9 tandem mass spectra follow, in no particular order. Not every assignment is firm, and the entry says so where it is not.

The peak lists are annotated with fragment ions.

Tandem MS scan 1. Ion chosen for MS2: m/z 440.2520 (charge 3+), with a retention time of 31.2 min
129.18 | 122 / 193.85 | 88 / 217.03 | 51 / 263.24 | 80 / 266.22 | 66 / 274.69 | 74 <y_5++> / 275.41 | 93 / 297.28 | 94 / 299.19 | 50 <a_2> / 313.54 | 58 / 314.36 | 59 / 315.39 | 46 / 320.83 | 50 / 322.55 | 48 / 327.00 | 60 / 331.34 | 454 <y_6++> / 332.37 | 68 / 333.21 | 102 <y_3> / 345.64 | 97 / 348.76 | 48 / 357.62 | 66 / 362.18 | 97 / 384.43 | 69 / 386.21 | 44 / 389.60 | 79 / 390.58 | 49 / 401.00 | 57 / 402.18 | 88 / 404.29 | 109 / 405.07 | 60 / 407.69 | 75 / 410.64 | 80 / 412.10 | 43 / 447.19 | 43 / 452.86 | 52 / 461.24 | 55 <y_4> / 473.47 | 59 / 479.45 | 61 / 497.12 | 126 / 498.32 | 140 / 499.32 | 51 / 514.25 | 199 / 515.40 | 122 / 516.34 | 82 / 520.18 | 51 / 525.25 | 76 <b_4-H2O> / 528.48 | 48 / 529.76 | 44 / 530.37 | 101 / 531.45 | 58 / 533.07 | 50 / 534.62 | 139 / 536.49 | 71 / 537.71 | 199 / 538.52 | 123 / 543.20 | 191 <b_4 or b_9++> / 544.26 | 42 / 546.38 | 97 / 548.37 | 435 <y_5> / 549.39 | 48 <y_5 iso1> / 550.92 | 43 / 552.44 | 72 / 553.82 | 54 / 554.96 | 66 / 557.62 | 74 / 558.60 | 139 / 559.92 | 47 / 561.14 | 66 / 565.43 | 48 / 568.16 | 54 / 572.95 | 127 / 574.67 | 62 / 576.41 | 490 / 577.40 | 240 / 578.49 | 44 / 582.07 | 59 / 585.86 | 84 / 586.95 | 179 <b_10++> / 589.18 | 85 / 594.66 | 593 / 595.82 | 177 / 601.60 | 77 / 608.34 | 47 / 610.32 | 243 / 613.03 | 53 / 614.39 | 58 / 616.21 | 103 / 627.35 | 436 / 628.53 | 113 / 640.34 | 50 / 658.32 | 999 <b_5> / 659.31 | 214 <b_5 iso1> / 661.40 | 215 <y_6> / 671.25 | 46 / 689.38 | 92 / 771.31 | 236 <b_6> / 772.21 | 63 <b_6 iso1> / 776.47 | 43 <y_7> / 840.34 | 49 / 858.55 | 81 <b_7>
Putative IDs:
#1 (cam)-RIDTDLSKVSK	55%
#2 RID(cam)TDLSKVSK	5%

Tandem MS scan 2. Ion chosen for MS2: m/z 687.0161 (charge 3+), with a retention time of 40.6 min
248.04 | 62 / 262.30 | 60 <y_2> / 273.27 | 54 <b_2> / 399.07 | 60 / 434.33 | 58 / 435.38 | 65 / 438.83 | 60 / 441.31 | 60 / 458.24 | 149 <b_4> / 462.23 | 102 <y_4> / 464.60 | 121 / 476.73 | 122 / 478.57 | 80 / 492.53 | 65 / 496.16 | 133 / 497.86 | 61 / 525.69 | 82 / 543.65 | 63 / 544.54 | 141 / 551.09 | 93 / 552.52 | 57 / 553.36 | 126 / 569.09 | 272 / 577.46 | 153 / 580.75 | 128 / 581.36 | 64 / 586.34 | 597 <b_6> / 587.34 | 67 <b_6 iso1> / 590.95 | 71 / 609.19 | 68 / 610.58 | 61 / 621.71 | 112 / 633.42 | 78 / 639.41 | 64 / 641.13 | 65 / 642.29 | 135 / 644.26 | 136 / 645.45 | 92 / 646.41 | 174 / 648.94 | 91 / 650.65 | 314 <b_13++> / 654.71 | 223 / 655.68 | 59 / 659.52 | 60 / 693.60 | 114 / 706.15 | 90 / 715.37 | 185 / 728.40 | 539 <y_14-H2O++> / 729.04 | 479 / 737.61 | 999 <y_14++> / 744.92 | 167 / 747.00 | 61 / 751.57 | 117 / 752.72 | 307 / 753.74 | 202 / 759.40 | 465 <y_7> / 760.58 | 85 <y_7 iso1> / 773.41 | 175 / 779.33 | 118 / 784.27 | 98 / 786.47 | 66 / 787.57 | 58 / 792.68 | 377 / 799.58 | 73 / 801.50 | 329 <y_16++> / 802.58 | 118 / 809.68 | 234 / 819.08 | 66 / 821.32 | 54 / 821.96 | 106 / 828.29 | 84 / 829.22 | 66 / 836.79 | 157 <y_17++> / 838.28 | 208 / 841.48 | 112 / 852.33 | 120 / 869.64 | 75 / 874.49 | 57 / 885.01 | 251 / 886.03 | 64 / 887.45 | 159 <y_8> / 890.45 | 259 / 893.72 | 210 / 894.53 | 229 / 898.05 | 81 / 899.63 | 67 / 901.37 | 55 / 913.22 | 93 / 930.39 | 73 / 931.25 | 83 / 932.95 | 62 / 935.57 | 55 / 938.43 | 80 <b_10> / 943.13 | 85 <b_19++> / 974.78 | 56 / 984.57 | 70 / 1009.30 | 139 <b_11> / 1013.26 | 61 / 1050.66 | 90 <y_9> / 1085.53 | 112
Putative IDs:
#1 (cam)-NTNAGAPPGTAYQSPLSLSR	65%

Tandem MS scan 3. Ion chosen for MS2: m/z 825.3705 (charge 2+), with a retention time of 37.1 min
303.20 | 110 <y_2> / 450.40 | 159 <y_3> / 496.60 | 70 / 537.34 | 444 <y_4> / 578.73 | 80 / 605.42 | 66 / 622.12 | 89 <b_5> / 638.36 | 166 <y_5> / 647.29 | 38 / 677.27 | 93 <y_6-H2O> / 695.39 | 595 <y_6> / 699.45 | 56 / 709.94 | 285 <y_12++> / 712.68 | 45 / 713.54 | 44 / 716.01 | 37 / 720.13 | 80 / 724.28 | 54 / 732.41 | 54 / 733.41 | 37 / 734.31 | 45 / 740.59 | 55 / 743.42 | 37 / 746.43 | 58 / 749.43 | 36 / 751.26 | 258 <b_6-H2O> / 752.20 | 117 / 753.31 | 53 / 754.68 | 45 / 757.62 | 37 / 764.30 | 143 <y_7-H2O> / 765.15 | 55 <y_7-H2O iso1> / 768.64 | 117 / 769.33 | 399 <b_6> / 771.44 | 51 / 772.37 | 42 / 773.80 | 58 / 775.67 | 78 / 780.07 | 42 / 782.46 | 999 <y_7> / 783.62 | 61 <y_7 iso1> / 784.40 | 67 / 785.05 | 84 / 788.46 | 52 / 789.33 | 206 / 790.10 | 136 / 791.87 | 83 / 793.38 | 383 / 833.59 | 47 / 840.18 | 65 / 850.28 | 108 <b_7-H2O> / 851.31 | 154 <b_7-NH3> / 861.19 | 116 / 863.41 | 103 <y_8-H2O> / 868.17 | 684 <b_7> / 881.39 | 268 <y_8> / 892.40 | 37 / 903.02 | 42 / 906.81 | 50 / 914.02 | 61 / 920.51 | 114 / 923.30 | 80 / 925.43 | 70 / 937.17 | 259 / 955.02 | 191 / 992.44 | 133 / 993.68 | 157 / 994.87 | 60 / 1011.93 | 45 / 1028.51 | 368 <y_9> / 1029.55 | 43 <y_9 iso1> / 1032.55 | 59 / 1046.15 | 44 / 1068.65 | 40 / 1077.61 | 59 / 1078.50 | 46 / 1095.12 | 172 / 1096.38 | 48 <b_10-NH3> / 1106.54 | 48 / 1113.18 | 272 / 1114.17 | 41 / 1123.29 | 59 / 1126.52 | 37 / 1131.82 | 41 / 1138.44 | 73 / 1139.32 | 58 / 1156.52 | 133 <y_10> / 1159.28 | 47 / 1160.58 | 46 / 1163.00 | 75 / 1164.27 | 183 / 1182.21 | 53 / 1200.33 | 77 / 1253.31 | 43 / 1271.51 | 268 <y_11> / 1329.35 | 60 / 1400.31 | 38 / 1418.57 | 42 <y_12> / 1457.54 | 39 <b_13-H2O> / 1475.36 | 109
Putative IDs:
#1 (cam)-SSFDQM(ox)VSGTSFQR	85%
Elemental formula: C68H104N20O26S
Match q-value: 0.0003
Protein: 2-oxoglutarate dehydrogenase-like, mitochondrial (Ogdhl, E9Q7L0)
Protein's organism: Mus musculus
Order taken from the database: S1-S2, Q13-R14

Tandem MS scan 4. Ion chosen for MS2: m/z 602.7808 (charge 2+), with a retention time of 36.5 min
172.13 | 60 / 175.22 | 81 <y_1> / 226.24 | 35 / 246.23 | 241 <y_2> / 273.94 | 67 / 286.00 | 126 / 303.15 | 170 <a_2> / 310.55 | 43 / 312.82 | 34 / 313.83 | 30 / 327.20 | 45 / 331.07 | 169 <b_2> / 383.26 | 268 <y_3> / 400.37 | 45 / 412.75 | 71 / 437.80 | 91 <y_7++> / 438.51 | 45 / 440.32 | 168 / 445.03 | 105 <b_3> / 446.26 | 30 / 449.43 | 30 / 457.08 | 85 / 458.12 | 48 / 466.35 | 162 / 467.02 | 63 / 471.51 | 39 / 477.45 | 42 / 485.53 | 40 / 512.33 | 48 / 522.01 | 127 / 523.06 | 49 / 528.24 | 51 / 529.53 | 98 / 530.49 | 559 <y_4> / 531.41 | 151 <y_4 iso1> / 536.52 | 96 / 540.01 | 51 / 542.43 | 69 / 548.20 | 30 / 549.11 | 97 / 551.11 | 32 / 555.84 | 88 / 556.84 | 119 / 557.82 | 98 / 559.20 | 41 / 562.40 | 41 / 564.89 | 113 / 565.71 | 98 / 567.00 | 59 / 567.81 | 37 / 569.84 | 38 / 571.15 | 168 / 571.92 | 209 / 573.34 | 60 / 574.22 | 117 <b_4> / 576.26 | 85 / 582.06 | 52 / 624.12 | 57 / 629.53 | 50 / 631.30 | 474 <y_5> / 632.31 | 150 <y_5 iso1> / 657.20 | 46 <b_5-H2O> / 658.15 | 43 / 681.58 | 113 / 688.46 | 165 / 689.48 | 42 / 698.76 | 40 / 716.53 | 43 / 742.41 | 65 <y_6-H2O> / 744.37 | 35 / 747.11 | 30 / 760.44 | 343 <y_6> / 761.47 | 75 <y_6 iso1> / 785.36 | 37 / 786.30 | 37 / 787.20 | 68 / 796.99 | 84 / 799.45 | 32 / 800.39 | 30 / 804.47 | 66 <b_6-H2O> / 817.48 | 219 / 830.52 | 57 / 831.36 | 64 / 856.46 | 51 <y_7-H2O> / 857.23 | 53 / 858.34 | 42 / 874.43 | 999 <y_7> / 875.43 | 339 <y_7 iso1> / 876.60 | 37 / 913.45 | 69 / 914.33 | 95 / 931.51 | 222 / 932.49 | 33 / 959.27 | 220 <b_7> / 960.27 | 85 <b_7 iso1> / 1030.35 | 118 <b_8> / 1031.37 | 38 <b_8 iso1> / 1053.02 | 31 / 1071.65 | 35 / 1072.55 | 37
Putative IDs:
#1 (cam)-SWNETFHAR	30%
#2 SWNE(cam)TFHAR	15%

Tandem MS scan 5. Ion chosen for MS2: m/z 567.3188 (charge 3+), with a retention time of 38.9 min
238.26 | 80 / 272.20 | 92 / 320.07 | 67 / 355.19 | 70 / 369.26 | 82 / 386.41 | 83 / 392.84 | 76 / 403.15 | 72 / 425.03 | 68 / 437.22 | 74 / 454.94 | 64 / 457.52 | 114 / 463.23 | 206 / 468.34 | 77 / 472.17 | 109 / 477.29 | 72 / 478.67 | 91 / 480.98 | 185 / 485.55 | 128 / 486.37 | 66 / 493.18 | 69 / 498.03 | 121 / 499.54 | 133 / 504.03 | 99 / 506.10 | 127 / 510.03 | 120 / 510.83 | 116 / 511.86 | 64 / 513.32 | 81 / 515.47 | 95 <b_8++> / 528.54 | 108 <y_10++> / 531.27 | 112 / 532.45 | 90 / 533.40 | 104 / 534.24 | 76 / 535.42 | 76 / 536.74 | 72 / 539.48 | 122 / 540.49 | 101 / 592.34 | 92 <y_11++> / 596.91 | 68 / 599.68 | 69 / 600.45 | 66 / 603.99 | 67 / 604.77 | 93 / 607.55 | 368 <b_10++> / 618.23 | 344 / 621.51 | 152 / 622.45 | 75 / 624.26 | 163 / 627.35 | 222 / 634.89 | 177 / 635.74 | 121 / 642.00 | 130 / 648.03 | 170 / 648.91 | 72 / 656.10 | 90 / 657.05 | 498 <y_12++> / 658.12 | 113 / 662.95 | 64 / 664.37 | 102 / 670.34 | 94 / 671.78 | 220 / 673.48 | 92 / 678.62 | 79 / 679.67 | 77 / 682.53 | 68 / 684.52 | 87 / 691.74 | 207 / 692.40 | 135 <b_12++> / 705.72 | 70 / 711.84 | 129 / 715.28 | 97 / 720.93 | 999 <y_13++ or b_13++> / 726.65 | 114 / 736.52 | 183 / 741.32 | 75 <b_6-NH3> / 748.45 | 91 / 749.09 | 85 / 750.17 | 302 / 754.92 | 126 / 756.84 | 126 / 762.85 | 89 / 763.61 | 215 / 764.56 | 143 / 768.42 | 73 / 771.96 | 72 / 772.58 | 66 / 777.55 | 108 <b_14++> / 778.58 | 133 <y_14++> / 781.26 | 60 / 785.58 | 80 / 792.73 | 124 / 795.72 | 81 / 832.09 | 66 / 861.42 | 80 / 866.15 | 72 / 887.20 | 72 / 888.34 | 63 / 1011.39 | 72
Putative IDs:
#1 (cam)-SDKEQLRDIAGIGLK	65%

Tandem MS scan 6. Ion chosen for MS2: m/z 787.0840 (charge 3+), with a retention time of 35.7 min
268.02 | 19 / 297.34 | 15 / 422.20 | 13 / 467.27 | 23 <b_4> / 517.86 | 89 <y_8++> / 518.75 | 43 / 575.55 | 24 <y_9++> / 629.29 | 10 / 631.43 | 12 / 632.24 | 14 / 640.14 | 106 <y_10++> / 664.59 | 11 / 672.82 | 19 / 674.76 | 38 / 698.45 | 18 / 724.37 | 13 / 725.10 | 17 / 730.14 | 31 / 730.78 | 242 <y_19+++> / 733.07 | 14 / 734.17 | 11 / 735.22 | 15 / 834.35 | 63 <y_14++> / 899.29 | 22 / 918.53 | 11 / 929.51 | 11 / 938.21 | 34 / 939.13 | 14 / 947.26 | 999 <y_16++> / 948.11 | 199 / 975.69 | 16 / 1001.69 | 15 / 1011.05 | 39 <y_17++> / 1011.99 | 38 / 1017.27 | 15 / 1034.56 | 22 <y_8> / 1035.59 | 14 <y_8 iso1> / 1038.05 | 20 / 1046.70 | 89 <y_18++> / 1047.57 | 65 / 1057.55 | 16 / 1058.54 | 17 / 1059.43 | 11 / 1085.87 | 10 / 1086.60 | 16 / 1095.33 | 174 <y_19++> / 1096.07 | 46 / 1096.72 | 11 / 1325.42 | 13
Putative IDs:
#1 (cam)-LPAKPEVSSDEDVQYRVITR	35%

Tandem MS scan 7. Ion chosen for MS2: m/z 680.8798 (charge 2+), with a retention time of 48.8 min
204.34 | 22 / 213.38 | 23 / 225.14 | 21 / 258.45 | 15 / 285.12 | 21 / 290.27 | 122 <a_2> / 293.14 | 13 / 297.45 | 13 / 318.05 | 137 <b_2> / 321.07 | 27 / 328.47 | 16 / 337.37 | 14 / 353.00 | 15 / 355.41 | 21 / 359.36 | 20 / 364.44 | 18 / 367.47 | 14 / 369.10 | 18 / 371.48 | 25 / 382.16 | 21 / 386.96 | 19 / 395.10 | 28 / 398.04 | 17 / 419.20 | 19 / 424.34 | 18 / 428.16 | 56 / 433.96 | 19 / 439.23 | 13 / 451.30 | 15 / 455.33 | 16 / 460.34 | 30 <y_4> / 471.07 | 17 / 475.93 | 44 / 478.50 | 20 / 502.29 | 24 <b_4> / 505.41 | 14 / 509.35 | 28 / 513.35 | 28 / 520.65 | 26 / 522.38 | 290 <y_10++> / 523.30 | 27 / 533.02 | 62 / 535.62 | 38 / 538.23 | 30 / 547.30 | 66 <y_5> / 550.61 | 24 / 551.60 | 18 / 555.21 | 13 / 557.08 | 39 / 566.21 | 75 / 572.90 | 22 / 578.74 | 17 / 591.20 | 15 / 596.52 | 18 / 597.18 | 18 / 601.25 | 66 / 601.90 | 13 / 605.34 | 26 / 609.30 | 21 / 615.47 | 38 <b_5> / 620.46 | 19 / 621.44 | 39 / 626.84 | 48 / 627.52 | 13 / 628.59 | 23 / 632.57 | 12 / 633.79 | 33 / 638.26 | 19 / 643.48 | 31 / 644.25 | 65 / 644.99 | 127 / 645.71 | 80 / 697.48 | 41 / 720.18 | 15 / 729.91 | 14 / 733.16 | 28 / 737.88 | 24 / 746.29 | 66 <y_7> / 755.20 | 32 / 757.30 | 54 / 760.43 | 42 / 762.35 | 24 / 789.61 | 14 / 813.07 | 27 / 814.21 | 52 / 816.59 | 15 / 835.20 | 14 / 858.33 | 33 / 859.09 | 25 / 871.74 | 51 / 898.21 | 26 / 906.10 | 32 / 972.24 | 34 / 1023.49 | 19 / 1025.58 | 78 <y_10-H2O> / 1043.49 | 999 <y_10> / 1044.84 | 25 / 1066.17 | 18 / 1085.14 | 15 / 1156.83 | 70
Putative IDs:
#1 (cam)-FLPSLAQSALEK	85%
Elemental formula: C62H101N15O19
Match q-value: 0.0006
Protein: von Willebrand factor A domain-containing protein 8 (Vwa8, Q8CC88)
Protein's organism: Mus musculus
Order taken from the database: F1-L2, P3-S4, A6-Q7, A9-K12

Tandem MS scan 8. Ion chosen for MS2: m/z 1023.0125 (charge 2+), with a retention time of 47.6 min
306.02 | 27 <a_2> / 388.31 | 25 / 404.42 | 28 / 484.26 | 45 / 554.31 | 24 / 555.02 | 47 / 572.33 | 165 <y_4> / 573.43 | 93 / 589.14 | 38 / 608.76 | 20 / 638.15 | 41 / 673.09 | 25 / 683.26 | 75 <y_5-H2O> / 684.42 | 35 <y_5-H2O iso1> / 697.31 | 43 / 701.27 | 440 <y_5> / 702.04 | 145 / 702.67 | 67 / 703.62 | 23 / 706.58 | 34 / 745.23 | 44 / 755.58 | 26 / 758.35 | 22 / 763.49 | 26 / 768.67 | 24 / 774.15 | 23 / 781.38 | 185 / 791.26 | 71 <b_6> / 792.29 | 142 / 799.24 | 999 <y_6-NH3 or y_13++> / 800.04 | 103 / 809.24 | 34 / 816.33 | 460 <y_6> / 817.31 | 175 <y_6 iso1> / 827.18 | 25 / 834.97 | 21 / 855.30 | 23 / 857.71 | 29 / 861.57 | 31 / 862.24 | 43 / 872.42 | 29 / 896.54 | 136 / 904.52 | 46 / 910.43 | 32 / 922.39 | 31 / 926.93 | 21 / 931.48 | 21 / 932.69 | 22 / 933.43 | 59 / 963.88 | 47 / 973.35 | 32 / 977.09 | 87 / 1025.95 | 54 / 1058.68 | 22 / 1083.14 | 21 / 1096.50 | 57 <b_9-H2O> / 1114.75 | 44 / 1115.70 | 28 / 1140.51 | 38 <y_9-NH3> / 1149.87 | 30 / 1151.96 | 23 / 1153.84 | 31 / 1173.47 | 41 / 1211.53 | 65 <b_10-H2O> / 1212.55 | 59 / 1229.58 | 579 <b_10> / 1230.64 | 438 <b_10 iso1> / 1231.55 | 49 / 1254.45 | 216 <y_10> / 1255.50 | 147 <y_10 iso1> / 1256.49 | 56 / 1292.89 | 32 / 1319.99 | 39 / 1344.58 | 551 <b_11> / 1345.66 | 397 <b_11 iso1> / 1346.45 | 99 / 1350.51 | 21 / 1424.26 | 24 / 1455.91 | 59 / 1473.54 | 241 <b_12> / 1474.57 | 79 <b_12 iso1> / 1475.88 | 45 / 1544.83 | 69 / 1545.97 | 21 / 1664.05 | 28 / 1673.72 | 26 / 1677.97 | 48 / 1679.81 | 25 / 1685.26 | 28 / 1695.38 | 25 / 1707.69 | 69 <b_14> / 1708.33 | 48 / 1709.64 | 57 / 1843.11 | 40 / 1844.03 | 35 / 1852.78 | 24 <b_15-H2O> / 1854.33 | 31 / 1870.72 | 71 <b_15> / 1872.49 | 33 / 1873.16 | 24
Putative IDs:
#1 (cam)-YLDSVRPLLDDEAYYR	65%
#2 YLD(cam)SVRPLLDDEAYYR	5%

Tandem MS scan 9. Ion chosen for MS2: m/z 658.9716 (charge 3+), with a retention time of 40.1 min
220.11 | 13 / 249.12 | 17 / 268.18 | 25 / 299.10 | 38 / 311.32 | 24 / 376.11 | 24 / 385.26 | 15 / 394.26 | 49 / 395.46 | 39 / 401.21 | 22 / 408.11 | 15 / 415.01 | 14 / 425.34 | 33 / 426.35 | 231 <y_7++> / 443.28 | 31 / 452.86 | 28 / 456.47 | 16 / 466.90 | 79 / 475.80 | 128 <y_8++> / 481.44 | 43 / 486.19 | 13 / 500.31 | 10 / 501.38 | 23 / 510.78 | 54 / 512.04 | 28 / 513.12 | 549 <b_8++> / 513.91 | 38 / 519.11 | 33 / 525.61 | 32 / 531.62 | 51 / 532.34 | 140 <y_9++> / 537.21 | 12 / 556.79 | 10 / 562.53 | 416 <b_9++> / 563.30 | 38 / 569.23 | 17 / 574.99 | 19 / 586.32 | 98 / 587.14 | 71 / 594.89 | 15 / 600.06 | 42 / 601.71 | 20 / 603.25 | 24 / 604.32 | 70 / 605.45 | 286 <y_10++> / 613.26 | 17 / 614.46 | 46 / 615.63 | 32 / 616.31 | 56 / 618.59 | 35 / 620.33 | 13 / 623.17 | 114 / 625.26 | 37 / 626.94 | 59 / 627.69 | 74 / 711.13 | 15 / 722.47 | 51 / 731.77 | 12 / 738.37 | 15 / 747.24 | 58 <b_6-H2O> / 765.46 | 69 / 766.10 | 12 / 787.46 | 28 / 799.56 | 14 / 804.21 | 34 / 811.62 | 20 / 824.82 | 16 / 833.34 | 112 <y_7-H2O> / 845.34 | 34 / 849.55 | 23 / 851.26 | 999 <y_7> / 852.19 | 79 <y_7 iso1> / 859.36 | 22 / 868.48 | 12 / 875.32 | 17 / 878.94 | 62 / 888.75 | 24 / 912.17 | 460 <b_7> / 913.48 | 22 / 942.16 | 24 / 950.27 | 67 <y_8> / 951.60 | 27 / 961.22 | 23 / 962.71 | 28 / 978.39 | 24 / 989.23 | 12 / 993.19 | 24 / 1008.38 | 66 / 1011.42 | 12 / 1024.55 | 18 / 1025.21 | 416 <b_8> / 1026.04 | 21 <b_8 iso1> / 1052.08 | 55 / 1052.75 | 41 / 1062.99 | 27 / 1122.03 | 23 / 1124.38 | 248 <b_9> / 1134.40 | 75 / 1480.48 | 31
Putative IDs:
#1 LMM(diox)NNEFIVPM(ox)TEETK	15%
#2 LM(diox)MNNEFIVPM(ox)TEETK	15%

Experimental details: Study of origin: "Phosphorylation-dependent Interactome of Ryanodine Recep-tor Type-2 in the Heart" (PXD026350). Species sampled: Mus musculus. Sample conditions: material: heart ventricle lysate. Peptides were produced with trypsin as the protease. Precursors were fragmented using CID; instrument: LTQ Orbitrap Discovery. Fragment masses are of low resolution, good to about 0.5 m/z.